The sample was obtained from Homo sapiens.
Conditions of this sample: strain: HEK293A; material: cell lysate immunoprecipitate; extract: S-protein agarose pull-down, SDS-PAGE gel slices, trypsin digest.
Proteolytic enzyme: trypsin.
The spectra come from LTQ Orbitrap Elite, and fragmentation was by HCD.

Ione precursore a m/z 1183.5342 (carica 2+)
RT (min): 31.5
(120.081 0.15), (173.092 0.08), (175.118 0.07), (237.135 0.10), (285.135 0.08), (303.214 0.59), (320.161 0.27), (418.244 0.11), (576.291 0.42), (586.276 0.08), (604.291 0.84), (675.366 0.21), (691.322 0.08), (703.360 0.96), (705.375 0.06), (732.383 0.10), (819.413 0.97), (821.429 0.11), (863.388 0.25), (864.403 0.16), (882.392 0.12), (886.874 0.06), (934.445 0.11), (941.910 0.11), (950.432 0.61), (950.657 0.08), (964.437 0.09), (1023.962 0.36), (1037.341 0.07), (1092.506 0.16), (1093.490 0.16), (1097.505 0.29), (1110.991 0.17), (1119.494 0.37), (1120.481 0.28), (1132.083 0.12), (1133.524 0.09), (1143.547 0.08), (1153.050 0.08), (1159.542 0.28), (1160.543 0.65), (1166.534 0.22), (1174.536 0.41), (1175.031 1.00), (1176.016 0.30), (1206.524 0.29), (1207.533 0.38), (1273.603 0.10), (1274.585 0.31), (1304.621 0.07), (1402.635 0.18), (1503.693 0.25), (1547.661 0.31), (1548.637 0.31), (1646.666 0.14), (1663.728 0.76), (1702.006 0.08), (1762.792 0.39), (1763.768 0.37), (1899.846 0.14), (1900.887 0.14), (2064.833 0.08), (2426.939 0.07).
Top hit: TAFFHVC(+57.02)TQNPQ(+0.98)DSQWDRK, 80% or TAFFHVC(+57.02)TQN(+0.98)PQDSQWDRK, 15%
The site of the modification is ambiguous.
Protein's organism: Homo sapiens
Interpreted peaks under the best match: 120.081: immonium F, 173.092: b2, 237.135: HV internal, 285.135: FH internal, 303.214: y2, 320.161: b3, 418.244: y3, 586.276: b5-H2O, 604.291: b5, 675.366: a6, 703.360: b6, 732.383: y5, 819.413: y6, 863.388: b7, 934.445: y7, 941.910: y15-NH3^2, 950.432: y15^2, 964.437: b8, 1023.962: y16^2, 1092.506: b9, 1097.505: y17^2, 1160.543: y9, 1174.536: precursor-H2O^2, 1175.031: precursor-NH3^2, 1206.524: b10, 1207.533: b10 isotope, 1274.585: y10, 1402.635: y11, 1503.693: y12, 1547.661: b13, 1646.666: y13-NH3, 1663.728: y13, 1762.792: y14, 1899.846: y15